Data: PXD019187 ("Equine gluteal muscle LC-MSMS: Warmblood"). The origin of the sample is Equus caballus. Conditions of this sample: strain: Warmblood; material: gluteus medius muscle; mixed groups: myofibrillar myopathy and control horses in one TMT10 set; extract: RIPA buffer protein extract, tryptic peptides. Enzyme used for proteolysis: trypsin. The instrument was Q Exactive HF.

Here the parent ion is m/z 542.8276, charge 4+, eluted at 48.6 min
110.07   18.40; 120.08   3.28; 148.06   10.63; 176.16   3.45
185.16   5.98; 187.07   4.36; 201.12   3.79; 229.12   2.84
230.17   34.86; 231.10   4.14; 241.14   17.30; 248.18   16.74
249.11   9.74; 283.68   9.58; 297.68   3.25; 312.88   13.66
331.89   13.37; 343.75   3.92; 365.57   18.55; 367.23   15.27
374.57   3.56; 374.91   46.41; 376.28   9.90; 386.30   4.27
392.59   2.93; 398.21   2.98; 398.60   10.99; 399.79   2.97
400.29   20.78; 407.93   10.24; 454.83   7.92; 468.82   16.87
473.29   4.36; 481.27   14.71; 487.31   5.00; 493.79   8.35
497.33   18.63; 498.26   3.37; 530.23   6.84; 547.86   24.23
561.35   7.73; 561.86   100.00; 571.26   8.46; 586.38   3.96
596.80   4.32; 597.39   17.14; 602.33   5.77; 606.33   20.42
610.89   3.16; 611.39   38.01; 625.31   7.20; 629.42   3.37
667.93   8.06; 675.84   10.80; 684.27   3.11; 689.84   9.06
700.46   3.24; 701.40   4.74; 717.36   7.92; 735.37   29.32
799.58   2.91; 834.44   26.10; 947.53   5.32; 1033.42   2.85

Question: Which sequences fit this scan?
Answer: (tmt)-K(tmt)VLHGEVIVEK(tmt)DD
Est. probability: 0.99

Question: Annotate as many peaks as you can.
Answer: 606.33 = y3; 735.37 = y4; 834.44 = y5; 947.53 = y6; 343.75 = b2(2+); 799.58 = b3; 400.29 = b3(2+); 468.82 = b4(2+); 312.88 = b4(3+); 497.33 = b5(2+); 331.89 = b5(3+); 561.86 = b6(2+); 374.91 = b6(3+); 611.39 = b7(2+); 407.93 = b7(3+); 667.93 = b8(2+); 717.36 = y4-H2O; 187.07 = int(GE); 201.12 = int(EV-CO); 229.12 = int(EV); 473.29 = int(K(tmt)D); 487.31 = int(EK(tmt)); 586.38 = int(VEK(tmt)); 602.33 = int(EK(tmt)D); 701.40 = int(VEK(tmt)D); 110.07 = immonium H; 230.17 = tag ion

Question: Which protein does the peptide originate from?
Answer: Very-long-chain (3R)-3-hydroxyacyl-CoA dehydratase (HACD1, F7DHR4), residues 276 to 288.

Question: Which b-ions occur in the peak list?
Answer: b2, b3, b4, b5, b6, b7 and b8.

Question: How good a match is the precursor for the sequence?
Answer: Compared with the calculated m/z (542.8278), the error amounts to -0.4 ppm.

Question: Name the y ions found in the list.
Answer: y3, y4, y5 and y6.